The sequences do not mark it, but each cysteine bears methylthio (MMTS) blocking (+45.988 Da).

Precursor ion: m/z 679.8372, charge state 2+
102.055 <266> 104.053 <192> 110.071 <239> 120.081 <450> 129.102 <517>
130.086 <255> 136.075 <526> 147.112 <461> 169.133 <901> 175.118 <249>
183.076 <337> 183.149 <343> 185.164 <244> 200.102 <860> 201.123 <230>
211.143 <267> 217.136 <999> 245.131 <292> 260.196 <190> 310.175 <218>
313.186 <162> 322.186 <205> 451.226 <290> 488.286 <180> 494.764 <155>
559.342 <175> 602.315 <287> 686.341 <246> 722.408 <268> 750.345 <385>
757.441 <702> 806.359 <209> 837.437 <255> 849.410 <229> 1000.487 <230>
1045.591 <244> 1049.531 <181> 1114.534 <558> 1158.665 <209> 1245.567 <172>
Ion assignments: a2 at 217.136; y9 at 1114.534; imm Y at 136.075; y1-H2O at 129.102; y1 at 147.112; b2 at 245.131; y6 at 722.408; imm E at 102.055; y1-NH3 at 130.086; y7 at 837.437; y8 at 1000.487; imm M at 104.053; y2 at 260.196; y5 at 559.342; y10 at 1245.567
Best hit: IMNYDYGELLK - 0.99
Modifications: none
Chemical formula: C62H95N13O19S
Theoretical neutral mass: 1357.6588 Da
Precursor error: +0.8 ppm
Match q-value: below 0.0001
Source protein: Protein SGE1 (SGE1, P33335)
Position in protein: 201-211
Order not shown by the fragments: G7-L9

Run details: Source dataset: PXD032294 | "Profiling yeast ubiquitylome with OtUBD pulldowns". Sample: Saccharomyces cerevisiae. The sample: material: whole cell lysate, affinity pulldown eluate; medium: YPD; time: mid-exponential phase. For digestion, trypsin was used. These spectra were measured on Q Exactive.